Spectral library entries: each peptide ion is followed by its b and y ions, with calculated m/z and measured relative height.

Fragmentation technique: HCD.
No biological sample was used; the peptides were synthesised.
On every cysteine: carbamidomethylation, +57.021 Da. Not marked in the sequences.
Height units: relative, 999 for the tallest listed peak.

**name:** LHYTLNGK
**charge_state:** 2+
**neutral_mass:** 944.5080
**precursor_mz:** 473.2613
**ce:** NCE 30
147.113 150 [y1]
204.134 160 [y2]
251.150 889 [b2]
318.177 180 [y3]
414.214 130 [b3]
416.719 999 [y7(2+)]
431.261 120 [y4]
515.261 70 [b4]
532.309 240 [y5]
628.345 30 [b5]
695.372 879 [y6]
799.410 10 [b7]
832.431 200 [y7]

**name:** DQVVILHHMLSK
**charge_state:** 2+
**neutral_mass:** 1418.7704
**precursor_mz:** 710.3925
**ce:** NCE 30
147.113 90 [y1]
234.145 200 [y2]
244.093 999 [b2]
343.161 619 [b3]
347.229 90 [y3]
433.239 20 [y7(2+)]
442.230 280 [b4]
478.269 90 [y4]
489.781 60 [y8(2+)]
537.282 60 [b9(2+)]
539.315 180 [y9(2+)]
555.314 110 [b5]
588.850 150 [y10(2+)]
593.824 30 [b10(2+)]
615.328 260 [y5]
637.340 20 [b11(2+)]
652.879 60 [y11(2+)]
668.398 30 [b6]
752.387 330 [y6]
805.457 60 [b7]
865.471 370 [y7]
942.516 70 [b8]
978.555 529 [y8]
1073.556 60 [b9]
1077.624 450 [y9]
1176.692 210 [y10]
1186.640 100 [b10]

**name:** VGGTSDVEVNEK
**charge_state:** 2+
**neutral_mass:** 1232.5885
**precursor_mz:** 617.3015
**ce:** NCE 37
147.113 200 [y1]
157.097 629 [b2]
214.119 400 [b3]
276.155 210 [y2]
315.166 90 [b4]
359.193 20 [y6(2+)]
390.198 999 [y3]
489.267 749 [y4]
517.225 100 [b6]
616.294 20 [b7]
618.309 739 [y5]
717.378 539 [y6]
745.336 70 [b8]
832.405 440 [y7]
919.437 509 [y8]
1020.484 80 [y9]
1077.506 140 [y10]
1134.527 450 [y11]

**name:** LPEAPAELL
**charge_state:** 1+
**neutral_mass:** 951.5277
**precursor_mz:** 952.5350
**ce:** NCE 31
132.102 46 [y1]
211.144 151 [b2]
245.186 46 [y2]
340.187 209 [b3]
374.229 23 [y3]
411.224 999 [b4]
445.266 23 [y4]
508.277 58 [b5]
542.318 790 [y5]
579.314 105 [b6]
613.356 174 [y6]
708.356 383 [b7]
821.440 174 [b8]
839.451 139 [y8]

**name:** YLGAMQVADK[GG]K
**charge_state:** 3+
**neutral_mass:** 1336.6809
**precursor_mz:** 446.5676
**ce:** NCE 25
147.113 50 [y1]
195.129 20 [y2(2+)]
277.155 180 [b2]
288.161 60 [y4(2+)]
334.176 70 [b3]
337.695 10 [y5(2+)]
389.251 330 [y2]
401.725 30 [y6(2+)]
405.213 180 [b4]
467.245 110 [y7(2+)]
502.763 60 [y8(2+)]
504.278 340 [y3]
531.274 120 [y9(2+)]
536.254 170 [b5]
575.315 999 [y4]
587.816 70 [y10(2+)]
664.312 250 [b6]
674.383 559 [y5]
763.381 50 [b7]
802.442 120 [y6]
933.482 30 [y7]

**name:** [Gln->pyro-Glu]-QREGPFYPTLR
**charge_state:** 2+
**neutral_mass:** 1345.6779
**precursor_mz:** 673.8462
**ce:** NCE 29
175.119 809 [y1]
268.140 480 [b2]
288.203 60 [y2]
389.251 40 [y3]
397.183 240 [b3]
431.198 40 [b7(2+)]
447.248 190 [y7(2+)]
454.204 90 [b4]
475.758 50 [y8(2+)]
479.725 20 [b8(2+)]
486.303 999 [y4]
530.248 30 [b9(2+)]
649.367 430 [y5]
698.326 250 [b6]
796.435 90 [y6]
861.389 619 [b7]
893.488 210 [y7]
950.509 340 [y8]
1059.489 150 [b9]
1079.552 320 [y9]
1172.573 300 [b10]

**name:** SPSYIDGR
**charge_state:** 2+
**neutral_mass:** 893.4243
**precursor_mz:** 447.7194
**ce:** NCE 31
175.119 60 [y1]
185.092 450 [b2]
232.140 679 [y2]
272.124 120 [b3]
347.167 529 [y3]
404.203 380 [y7(2+)]
460.251 539 [y4]
623.315 480 [y5]
710.347 999 [y6]
720.320 70 [b7]
807.400 40 [y7]